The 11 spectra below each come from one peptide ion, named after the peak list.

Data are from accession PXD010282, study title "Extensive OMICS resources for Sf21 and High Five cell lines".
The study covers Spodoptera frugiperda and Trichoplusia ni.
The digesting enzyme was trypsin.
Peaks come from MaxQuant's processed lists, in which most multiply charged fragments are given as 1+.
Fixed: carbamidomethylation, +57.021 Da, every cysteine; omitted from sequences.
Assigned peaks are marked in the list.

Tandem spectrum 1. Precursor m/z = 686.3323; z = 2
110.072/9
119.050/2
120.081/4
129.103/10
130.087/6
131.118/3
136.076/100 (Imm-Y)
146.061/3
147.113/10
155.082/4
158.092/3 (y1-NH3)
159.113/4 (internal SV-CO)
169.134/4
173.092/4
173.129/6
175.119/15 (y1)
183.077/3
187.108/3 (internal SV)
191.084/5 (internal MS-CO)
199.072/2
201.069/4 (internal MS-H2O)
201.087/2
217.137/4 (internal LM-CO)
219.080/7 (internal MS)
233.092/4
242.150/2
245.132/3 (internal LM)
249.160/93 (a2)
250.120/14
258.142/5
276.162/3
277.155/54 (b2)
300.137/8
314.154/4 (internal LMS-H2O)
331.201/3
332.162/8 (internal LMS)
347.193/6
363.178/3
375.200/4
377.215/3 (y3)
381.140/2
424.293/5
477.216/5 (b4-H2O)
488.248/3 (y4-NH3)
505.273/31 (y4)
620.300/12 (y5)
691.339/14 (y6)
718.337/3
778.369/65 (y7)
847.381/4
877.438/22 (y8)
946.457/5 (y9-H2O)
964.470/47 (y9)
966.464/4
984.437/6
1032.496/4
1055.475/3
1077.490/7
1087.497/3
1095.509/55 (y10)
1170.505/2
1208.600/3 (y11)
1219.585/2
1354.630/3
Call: YLMSVSADQTTR (secure, 99%)

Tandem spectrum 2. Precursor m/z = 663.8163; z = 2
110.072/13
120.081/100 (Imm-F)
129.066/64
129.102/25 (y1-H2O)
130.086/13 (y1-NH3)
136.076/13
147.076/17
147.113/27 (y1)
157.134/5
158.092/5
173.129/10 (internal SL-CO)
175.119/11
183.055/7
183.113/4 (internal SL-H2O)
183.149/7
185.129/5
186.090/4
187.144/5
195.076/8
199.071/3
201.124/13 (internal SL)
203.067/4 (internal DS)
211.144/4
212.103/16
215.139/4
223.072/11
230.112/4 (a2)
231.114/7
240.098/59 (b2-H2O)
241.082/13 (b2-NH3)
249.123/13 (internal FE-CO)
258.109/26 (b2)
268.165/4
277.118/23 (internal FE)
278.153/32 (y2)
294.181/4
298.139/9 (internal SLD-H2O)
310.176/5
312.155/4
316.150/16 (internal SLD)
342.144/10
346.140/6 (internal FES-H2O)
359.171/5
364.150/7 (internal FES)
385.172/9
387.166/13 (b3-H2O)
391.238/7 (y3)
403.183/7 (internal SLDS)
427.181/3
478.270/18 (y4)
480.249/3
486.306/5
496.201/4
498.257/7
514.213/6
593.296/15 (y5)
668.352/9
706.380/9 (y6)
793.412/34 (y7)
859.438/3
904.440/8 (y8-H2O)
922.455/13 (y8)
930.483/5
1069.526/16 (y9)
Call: EQFESLDSIMK (secure, 99%)

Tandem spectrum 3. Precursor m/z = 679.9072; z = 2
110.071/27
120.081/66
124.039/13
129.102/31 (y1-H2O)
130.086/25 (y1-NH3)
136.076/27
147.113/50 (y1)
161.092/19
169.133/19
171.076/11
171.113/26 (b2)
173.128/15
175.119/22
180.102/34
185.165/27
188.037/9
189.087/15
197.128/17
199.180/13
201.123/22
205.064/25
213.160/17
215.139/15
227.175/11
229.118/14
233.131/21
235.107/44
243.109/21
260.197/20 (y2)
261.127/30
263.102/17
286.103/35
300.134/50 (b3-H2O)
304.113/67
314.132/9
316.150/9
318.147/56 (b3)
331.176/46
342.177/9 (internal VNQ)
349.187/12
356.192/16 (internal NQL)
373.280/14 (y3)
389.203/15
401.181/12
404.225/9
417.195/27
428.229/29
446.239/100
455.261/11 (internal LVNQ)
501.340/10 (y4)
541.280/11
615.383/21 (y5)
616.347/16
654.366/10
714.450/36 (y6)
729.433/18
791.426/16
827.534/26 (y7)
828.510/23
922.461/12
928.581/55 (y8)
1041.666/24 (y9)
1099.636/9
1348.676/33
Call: LGM[Oxidation]LTLVNQLLK (secure, 99%)

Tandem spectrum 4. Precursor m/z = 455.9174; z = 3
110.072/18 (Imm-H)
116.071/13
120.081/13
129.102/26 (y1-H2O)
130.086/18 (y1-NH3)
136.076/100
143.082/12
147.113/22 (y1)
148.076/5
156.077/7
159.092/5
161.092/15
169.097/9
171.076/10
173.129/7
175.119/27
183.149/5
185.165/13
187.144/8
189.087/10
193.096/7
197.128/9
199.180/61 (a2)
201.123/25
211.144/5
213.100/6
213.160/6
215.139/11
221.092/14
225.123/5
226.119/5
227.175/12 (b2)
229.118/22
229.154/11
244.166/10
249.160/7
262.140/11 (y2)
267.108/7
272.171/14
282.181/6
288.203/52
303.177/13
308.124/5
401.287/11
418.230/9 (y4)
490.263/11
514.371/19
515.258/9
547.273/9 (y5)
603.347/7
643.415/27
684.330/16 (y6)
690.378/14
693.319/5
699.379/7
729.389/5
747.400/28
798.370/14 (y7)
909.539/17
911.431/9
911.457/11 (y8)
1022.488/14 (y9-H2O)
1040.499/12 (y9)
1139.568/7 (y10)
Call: LIVELNHEGVDK (secure, 99%)

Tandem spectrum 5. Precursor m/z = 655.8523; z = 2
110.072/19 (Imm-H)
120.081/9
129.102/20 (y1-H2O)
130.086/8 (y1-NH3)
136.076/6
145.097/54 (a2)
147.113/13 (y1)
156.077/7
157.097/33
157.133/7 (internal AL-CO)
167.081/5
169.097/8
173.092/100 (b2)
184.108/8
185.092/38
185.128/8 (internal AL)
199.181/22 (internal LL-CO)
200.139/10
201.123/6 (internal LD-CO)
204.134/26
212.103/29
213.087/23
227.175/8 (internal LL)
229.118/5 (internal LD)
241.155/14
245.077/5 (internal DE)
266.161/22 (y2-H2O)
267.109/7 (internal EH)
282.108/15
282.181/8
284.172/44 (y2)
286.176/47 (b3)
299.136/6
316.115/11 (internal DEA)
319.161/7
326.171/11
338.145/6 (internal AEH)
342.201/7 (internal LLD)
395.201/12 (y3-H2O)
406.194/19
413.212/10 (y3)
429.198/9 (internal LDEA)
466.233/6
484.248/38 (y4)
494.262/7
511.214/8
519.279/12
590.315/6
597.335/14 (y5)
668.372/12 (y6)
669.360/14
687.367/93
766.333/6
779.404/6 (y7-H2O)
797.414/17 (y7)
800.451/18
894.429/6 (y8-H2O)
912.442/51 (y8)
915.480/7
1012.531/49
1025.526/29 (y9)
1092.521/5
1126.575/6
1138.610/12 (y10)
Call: TALLDEAIAEHK (secure, 99%)

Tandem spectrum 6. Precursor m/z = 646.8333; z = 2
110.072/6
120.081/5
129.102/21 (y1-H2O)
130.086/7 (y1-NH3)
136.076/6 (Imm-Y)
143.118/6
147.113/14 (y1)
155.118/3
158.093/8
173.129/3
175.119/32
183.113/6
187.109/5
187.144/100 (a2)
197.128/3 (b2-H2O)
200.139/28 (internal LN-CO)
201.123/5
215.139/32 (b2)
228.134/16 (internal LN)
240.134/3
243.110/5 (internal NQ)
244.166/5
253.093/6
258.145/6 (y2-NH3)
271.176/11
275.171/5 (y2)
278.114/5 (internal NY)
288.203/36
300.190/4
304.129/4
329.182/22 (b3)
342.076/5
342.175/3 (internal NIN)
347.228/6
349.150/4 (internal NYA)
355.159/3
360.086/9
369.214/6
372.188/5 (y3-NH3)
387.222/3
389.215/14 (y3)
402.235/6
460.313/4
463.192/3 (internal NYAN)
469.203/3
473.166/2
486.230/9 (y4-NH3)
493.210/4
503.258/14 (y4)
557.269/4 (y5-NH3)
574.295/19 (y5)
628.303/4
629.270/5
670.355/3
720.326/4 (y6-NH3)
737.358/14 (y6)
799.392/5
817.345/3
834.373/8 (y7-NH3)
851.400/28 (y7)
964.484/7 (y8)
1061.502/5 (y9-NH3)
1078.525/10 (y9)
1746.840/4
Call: TLNINYANNQK (secure, 99%)

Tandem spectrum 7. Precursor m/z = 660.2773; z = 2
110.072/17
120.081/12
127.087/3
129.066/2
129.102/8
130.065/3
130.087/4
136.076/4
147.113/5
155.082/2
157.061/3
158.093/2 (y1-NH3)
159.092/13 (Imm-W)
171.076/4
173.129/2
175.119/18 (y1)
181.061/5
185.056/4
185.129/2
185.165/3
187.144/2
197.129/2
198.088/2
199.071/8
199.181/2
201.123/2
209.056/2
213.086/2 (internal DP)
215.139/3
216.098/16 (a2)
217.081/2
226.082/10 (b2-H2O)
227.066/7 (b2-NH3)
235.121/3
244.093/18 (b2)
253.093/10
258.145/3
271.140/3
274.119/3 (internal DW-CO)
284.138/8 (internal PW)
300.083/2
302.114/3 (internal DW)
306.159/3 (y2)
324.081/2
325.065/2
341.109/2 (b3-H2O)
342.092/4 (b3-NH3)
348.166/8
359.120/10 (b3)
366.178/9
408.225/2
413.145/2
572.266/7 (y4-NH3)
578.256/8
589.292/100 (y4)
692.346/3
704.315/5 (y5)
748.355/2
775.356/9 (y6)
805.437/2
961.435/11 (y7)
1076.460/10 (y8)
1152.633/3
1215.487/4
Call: NEDWADPWMR (secure, 99%)

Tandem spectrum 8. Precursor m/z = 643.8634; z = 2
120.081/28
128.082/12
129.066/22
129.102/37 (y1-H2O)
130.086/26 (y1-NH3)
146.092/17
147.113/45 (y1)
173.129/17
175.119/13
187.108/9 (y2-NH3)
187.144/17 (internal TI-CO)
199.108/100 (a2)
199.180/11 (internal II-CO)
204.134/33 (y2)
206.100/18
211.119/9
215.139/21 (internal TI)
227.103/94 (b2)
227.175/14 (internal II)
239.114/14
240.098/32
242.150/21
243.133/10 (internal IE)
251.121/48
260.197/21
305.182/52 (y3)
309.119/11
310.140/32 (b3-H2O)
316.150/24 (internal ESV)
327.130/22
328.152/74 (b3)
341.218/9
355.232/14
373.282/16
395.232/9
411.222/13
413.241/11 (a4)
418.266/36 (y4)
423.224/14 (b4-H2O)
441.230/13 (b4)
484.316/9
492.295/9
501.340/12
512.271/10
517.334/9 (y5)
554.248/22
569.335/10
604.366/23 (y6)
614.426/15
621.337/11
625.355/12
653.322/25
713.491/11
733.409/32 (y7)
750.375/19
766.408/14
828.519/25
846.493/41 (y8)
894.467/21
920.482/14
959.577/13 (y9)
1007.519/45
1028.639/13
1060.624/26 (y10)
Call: PETIIESVLTGK (secure, 99%)

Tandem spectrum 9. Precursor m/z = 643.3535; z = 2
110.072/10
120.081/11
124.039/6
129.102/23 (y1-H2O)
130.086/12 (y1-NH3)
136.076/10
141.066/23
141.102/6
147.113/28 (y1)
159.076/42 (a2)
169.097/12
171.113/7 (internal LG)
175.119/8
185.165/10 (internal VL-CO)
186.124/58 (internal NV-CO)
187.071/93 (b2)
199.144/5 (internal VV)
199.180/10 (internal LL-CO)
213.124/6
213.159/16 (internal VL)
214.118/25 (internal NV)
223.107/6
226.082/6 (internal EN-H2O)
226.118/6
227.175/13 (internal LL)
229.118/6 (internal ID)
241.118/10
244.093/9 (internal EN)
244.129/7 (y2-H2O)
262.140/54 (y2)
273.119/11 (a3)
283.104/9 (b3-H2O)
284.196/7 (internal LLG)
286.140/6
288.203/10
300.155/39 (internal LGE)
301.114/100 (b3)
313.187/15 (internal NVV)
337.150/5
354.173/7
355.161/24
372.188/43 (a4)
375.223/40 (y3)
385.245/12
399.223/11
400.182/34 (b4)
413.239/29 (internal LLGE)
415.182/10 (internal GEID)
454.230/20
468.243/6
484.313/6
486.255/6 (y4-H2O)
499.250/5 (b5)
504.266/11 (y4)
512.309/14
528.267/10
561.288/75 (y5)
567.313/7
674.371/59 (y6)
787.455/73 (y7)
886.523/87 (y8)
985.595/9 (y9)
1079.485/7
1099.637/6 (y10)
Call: GENVVLLGEIDK (secure, 99%)

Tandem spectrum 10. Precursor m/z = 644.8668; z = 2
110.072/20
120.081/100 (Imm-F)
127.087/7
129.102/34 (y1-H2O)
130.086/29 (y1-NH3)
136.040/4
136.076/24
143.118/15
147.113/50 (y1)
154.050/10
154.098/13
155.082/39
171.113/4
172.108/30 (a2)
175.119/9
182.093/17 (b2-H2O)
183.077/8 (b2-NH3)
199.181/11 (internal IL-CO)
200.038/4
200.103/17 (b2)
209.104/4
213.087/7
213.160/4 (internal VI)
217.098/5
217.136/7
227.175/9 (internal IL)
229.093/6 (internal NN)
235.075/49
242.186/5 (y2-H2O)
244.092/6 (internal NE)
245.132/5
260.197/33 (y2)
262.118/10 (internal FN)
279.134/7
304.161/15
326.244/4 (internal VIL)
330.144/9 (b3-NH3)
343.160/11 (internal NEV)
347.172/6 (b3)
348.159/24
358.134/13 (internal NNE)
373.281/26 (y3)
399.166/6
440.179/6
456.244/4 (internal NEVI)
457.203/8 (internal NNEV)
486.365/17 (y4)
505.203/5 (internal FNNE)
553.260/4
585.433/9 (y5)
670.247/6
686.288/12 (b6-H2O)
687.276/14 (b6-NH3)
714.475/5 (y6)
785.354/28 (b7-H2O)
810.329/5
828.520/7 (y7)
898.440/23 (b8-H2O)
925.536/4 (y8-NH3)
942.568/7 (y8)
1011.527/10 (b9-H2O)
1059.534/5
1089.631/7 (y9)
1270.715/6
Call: QAFNNEVILLK (secure, 99%)

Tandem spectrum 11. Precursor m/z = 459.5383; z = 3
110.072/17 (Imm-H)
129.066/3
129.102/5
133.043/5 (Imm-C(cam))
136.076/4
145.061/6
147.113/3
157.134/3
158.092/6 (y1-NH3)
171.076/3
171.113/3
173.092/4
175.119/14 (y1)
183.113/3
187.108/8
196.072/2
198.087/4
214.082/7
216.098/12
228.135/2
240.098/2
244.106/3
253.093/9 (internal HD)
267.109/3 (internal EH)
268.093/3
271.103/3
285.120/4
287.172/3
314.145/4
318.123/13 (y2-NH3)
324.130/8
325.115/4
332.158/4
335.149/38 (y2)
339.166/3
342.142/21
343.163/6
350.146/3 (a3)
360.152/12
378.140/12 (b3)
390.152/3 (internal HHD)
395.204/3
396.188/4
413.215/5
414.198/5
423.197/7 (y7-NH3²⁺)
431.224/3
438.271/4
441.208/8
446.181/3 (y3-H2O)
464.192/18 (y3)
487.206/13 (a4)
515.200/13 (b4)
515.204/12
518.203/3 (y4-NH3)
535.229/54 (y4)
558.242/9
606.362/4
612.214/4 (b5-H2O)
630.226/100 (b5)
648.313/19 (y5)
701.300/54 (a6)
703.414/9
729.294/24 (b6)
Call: [Gln->pyro-Glu]-QEHHDVLAECR (secure, 99%)